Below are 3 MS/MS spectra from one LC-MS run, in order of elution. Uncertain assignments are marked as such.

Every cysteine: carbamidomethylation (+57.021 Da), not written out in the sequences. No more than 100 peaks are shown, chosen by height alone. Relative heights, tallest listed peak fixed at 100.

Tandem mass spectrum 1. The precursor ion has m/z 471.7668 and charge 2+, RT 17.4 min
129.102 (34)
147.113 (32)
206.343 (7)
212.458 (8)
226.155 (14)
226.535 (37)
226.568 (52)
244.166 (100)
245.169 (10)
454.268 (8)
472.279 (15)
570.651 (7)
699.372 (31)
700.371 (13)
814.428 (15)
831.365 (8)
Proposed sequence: KDLINDPK
Confidence: fairly high, 85%
PTMs: none
Molecular formula: C41H71N11O14
Mass error: +0.9 ppm
Bonds covered: 3 of 7
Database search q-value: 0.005
Identified fragments: [(129.102, "y(1)-H2O"), (147.113, "y(1)"), (226.155, "y(2)-H2O"), (244.166, "y(2)"), (245.169, "y(2) iso1"), (699.372, "b(6)"), (700.371, "b(6) iso1"), (814.428, "y(7)")]

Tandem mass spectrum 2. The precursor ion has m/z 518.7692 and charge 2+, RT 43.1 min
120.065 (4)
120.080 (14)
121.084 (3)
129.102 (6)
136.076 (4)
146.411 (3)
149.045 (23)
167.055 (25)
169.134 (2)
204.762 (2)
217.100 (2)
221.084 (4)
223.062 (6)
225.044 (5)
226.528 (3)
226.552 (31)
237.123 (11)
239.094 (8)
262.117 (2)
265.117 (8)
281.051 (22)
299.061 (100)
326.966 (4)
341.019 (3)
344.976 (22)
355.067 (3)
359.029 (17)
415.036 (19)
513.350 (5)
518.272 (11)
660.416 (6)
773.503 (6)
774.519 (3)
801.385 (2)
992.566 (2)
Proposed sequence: no peptide assigned

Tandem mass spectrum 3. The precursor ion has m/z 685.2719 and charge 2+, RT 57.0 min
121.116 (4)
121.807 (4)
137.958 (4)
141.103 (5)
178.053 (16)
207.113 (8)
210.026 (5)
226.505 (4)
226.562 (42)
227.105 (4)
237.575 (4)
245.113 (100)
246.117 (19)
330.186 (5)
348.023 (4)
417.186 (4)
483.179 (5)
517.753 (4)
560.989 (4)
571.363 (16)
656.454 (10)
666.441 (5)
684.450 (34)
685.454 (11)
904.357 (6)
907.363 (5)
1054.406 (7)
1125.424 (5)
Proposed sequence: none found

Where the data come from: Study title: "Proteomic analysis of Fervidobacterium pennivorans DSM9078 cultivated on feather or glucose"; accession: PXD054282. Sample organism: Fervidobacterium pennivorans DSM 9078. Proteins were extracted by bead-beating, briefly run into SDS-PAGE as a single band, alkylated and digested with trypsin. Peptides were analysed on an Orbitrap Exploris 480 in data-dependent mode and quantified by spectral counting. Experimental condition: strain: DSM 9078; genome: CP003260. The digestion used trypsin. Data acquired on Orbitrap Exploris 480.